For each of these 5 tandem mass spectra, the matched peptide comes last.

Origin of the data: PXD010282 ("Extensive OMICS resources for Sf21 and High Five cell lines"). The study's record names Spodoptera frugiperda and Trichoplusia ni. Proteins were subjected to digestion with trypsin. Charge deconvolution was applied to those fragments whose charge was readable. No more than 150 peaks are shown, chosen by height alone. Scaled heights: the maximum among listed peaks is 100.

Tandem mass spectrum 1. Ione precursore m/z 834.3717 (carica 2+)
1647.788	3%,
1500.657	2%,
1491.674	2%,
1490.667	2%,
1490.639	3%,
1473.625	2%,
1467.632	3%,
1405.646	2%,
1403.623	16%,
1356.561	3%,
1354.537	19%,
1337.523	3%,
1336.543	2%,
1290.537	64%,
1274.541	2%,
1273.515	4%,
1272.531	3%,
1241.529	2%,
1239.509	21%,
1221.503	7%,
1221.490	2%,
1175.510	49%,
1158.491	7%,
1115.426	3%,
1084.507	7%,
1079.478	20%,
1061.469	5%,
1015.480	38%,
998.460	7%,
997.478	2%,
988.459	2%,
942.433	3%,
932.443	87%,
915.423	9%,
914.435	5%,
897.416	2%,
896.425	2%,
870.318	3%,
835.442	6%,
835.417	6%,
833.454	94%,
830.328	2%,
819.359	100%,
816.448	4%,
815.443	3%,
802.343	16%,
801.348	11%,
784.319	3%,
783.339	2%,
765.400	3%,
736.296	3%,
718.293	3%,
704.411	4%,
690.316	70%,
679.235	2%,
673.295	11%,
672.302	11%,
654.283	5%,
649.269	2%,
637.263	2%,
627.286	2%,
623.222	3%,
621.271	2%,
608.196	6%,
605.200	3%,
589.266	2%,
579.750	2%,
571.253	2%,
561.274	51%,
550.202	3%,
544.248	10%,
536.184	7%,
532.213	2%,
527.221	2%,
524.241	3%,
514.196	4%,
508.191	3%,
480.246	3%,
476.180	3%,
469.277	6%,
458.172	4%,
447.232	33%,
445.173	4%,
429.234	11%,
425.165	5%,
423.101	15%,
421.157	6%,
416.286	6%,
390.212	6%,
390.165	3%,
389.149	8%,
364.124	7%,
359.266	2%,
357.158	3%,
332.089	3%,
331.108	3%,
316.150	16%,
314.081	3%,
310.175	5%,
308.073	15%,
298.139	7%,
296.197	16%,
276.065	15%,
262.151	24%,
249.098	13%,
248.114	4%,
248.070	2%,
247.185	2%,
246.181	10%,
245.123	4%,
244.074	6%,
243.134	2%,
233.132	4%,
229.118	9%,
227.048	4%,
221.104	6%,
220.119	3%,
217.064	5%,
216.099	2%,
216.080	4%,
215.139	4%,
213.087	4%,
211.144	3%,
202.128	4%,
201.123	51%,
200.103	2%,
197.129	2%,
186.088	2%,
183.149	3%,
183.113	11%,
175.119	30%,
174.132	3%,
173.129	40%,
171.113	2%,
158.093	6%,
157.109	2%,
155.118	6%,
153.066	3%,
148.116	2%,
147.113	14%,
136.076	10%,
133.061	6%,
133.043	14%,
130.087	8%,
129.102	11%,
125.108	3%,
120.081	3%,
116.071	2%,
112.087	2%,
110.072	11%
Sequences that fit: {"LSLDC[Carbamidomethyl]M[Oxidation]LEENGQSR": "99%"}
Protein's organism: Spodoptera frugiperda; Stretches of unproven order: L1-S2
Matched peaks:
819.36 → y7
932.44 → y8
690.32 → y6
1290.54 → y11-CH4SO
201.12 → b2
561.27 → y5
1175.51 → y10-CH4SO
173.13 → a2
1015.48 → y9-CH4SO
447.23 → y4
175.12 → y1
262.15 → y2
1239.51 → y10
1079.48 → y9
1354.54 → y11
1403.62 → y12-CH4SO
296.20 → b3-H2O
316.15 → int(SLD)
308.07 → int(C[Carbamidomethyl]M[Oxidation])
423.10 → int(DC[Carbamidomethyl]M[Oxidation])
276.07 → int(DC[Carbamidomethyl])
133.04 → C(cam) immonium
672.30 → y6-H2O
673.30 → y6-NH3
429.23 → b4
801.35 → y7-H2O
183.11 → b2-H2O
544.25 → y5-NH3
915.42 → y8-NH3
229.12 → int(LD)
389.15 → int(LDC[Carbamidomethyl])
536.18 → int(LDC[Carbamidomethyl]M[Oxidation])
1221.50 → b10
298.14 → int(SLD-H2O)
158.09 → y1-NH3
390.21 → y3
421.16 → int(C[Carbamidomethyl]M[Oxidation]L)
914.44 → y8-H2O
1061.47 → y9-H2O
245.12 → y2-NH3
215.14 → int(LE-CO)
202.13 → b2 13C
476.18 → int(SLDC[Carbamidomethyl])
174.13 → a2 13C
718.29 → b6-H2O
736.30 → b6
550.20 → int(C[Carbamidomethyl]M[Oxidation]LE)
1467.63 → y12
243.13 → int(LE)
571.25 → b5-H2O
589.27 → b5
112.09 → R-NH3 immonium
216.10 → int(QS)
248.07 → int(DC[Carbamidomethyl]-CO)
186.09 → int(GQ)
157.11 → y1-H2O

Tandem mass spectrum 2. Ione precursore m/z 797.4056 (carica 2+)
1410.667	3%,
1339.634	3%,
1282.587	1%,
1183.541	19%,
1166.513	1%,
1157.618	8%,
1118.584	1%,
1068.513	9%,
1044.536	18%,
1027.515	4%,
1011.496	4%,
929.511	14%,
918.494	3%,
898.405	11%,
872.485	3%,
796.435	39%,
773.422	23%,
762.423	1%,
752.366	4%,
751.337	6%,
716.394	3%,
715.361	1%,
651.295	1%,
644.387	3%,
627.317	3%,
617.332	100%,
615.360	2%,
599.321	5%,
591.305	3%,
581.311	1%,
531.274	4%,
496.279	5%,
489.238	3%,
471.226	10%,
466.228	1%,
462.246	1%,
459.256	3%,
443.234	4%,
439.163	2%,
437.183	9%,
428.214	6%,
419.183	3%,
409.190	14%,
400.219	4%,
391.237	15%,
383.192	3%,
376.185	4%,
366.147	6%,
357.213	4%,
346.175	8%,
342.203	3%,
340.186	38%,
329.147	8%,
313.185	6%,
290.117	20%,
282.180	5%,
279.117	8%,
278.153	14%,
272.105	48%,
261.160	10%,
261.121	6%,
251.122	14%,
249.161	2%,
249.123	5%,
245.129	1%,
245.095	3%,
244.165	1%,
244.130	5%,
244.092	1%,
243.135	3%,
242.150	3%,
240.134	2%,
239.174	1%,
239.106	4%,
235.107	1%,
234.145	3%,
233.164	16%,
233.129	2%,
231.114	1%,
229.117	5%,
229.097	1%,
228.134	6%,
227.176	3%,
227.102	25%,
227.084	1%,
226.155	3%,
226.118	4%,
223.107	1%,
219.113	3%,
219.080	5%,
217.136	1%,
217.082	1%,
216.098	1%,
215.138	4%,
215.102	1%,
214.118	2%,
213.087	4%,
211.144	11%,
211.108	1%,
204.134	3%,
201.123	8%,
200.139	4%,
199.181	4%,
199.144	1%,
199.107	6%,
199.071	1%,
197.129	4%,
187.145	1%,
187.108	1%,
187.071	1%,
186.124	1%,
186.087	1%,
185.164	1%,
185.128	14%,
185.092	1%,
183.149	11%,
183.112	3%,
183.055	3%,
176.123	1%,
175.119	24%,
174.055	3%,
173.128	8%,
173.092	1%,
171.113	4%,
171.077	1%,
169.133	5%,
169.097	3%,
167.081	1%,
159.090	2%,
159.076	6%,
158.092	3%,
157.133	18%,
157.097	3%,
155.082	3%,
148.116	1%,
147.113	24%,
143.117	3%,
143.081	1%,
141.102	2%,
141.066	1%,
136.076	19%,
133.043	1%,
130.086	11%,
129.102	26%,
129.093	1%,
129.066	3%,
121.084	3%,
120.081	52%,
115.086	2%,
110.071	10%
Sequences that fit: {"ASMFIDGVGVPELMK": "99%"}
Stretches of unproven order: A1-S2, P11-E12
Matched peaks:
617.33 → y5
120.08 → F immonium
272.11 → b3-H2O
340.19 → int(PEL)
129.10 → y1-H2O
227.10 → int(PE)
147.11 → y1
773.42 → y7
290.12 → b3
1044.54 → y10
233.16 → int(FI-CO)
391.24 → y3
929.51 → y9
278.15 → y2
409.19 → a4
251.12 → int(MF-CO)
130.09 → y1-NH3
471.23 → int(PELM)
261.16 → int(FI)
437.18 → b4
279.12 → int(MF)
1157.62 → y11
201.12 → int(ID-CO)
329.15 → int(DGVG)
313.19 → int(GVGV)
159.08 → b2
199.11 → int(PE-CO)
366.15 → int(SMF)
599.32 → y5-H2O
229.12 → int(ID)
219.08 → int(SM)
169.13 → int(VP-CO)
215.14 → int(EL-CO)
376.19 → int(FID)
1027.52 → y10-NH3
197.13 → int(VP)
383.19 → int(GVPE)
121.08 → F immonium 13C
716.39 → y6
243.14 → int(EL)
157.10 → int(GV)
872.49 → y8
214.12 → int(GVG)
141.07 → b2-H2O
217.14 → int(LM-CO)
245.13 → int(LM)
148.12 → y1 13C

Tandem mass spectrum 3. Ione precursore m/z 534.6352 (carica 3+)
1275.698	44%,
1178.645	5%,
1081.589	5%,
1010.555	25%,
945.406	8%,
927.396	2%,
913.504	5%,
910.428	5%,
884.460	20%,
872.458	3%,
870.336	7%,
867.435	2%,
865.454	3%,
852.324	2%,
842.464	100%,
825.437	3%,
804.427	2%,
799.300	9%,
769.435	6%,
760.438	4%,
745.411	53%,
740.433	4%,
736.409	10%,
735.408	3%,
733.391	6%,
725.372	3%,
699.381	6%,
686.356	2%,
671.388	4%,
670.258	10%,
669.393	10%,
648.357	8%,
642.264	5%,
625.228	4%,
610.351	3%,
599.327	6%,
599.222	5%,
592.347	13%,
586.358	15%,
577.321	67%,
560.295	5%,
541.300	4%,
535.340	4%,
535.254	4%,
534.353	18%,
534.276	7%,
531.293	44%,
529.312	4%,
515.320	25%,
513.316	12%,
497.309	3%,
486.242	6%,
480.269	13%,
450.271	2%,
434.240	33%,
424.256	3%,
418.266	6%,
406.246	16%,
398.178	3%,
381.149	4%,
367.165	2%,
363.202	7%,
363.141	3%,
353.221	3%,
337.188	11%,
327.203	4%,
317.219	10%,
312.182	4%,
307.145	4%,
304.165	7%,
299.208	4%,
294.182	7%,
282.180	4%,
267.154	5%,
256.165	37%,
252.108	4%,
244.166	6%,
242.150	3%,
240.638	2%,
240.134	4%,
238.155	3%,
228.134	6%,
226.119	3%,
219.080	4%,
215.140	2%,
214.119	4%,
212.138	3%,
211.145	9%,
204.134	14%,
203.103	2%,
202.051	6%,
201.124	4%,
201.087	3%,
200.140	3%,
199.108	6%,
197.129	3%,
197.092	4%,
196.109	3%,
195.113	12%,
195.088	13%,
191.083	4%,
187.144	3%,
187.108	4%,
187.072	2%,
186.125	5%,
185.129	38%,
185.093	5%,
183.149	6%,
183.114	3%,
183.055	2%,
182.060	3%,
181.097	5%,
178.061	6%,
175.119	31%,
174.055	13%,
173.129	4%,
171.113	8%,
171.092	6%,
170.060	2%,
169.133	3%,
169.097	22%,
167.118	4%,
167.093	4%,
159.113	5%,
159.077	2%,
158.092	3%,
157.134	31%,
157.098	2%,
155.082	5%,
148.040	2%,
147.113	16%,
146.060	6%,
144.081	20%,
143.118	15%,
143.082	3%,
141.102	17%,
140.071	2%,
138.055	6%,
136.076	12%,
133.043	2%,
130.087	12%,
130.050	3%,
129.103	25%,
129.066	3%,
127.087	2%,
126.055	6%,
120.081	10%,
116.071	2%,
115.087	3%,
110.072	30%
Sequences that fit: {"LAAAPPAPAPPAPPAHR": "99%"}
Stretches of unproven order: L1-A2, P14-A15
Matched peaks:
842.46 → y8
577.32 → y5
745.41 → y7
531.29 → int(PPAPAP)
1275.70 → y13
185.13 → b2
256.17 → b3
434.24 → int(PPAPA)
175.12 → y1
157.13 → a2
110.07 → H immonium
1010.56 → y10
169.10 → int(AP)
141.10 → int(AP-CO)
406.25 → b5-H2O
480.27 → y4
592.35 → b7
195.11 → int(PP)
337.19 → int(AAPP)
648.36 → y6
363.20 → int(PPAP)
1081.59 → y11
560.30 → y5-NH3
1178.65 → y12
913.50 → y9
327.20 → b4
671.39 → b8-H2O
760.44 → b9
214.12 → int(AAA)
240.13 → int(AAP)
312.18 → y2
167.12 → b2-H2O
299.21 → a4
541.30 → y11++
424.26 → b5
115.09 → int(AA-CO)
158.09 → y1-NH3
238.16 → b3-H2O
143.08 → int(AA)
825.44 → y8-NH3

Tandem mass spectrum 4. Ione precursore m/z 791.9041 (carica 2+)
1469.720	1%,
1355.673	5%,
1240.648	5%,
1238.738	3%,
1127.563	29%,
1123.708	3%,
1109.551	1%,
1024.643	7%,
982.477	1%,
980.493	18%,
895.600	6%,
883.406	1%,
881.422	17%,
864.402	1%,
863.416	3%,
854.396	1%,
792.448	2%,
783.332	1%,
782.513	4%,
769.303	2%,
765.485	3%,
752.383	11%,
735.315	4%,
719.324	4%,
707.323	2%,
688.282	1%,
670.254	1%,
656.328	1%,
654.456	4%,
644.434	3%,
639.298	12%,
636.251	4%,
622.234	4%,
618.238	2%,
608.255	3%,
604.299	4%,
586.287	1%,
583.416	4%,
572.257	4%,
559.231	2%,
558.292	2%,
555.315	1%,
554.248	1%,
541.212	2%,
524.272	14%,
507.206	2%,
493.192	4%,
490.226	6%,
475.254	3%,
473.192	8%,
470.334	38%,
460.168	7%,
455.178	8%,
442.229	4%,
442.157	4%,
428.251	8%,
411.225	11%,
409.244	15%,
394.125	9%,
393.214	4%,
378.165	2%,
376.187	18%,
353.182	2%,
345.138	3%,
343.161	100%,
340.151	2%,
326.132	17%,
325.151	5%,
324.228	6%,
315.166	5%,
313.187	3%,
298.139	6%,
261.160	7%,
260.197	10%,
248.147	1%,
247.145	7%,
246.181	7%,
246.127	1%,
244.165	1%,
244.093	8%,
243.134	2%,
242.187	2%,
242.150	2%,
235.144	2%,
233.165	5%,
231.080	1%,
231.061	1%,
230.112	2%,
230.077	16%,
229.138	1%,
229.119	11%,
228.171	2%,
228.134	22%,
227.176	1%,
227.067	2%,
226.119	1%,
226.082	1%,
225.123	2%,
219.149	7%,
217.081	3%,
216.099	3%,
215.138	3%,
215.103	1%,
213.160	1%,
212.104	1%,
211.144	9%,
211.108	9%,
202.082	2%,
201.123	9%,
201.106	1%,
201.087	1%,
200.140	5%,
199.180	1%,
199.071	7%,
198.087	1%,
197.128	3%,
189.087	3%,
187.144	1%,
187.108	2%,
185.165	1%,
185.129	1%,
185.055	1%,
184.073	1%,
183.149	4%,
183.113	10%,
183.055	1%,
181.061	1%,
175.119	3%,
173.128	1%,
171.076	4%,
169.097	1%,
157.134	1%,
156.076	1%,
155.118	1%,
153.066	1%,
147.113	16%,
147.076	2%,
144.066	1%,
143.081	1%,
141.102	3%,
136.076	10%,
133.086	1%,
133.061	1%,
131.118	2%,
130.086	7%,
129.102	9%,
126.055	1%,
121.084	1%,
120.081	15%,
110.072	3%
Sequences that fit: {"INDIFVEIDDYVK": "99%"}
Stretches of unproven order: none
Matched peaks:
343.16 → b3
1127.56 → y9
228.13 → b2
376.19 → int(DIF)
980.49 → y8
326.13 → b3-NH3
881.42 → y7
230.08 → int(ND)
147.11 → y1
120.08 → F immonium
409.24 → y3
524.27 → y4
639.30 → y5
229.12 → int(DI)
752.38 → y6
136.08 → Y immonium
394.13 → int(DDY)
211.11 → b2-NH3
129.10 → y1-H2O
201.12 → int(DI-CO)
473.19 → int(EIDD)
246.18 → y2
130.09 → y1-NH3
247.15 → int(FV)
219.15 → int(FV-CO)
261.16 → int(IF)
490.23 → int(NDIF)
1355.67 → y11
233.17 → int(IF-CO)
200.14 → a2
325.15 → b3-H2O
315.17 → a3
1240.65 → y10
493.19 → int(DDYV)
475.25 → int(DIFV)
215.14 → int(EI-CO)
863.42 → y7-H2O
507.21 → int(IDDY)
378.17 → int(DYV)
225.12 → int(EI-H2O)
202.08 → int(ND-CO)
243.13 → int(EI)
228.17 → y2-H2O
229.14 → b2 13C
586.29 → b5-NH3
248.15 → int(FV) 13C
864.40 → y7-NH3
231.06 → int(DD)
231.08 → int(ND) 13C
121.08 → F immonium 13C
1469.72 → y12
1109.55 → y9-H2O

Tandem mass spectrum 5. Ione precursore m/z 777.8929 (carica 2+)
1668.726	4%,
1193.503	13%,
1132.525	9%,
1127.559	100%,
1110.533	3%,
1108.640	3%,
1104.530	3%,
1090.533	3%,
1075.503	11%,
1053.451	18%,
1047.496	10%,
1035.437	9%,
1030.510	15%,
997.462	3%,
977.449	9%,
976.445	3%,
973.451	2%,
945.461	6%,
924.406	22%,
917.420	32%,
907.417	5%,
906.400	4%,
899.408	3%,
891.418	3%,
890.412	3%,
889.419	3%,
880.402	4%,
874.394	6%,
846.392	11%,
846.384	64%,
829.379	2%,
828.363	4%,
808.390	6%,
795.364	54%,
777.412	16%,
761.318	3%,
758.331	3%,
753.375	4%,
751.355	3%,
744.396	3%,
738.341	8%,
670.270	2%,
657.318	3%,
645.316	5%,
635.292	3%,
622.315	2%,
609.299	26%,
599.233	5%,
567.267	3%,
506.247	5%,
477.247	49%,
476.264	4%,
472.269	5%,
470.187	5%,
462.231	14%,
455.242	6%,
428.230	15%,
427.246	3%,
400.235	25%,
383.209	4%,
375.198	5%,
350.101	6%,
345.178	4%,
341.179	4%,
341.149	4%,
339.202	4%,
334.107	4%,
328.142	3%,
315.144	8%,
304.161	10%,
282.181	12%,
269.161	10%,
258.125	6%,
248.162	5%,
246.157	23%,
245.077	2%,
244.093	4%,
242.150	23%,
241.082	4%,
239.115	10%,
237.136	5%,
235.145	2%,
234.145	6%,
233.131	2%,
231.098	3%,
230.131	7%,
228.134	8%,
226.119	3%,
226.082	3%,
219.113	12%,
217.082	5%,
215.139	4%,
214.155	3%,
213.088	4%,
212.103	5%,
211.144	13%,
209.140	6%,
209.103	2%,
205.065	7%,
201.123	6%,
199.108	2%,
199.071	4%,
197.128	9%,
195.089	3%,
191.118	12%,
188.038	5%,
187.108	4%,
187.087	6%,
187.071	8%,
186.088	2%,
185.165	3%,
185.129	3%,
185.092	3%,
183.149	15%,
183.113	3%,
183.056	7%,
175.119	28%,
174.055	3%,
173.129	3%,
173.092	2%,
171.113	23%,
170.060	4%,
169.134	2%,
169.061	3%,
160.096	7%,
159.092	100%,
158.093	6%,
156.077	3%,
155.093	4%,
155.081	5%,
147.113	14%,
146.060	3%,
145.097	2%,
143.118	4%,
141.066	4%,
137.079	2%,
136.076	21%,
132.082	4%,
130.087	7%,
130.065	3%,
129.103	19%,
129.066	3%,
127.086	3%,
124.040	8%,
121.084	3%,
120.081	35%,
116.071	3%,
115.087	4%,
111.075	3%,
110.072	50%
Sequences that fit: {"LGAWPLAPNEEETK": "99%"}
Stretches of unproven order: L1-G2, P8-N9
Matched peaks:
1127.56 → y10
159.09 → W immonium
846.38 → y7
917.42 → y8
400.24 → a4
242.15 → b3
171.11 → b2
129.10 → y1-H2O
1030.51 → y9
428.23 → b4
147.11 → y1
282.18 → int(PLA)
315.14 → int(GAW)
130.09 → y1-NH3
160.10 → W immonium 13C
248.16 → y2
470.19 → int(PNEE)
506.25 → y4
599.23 → int(PNEEE)
143.12 → a2
1110.53 → y10-NH3
899.41 → y8-H2O
635.29 → y5
657.32 → y11++
214.16 → a3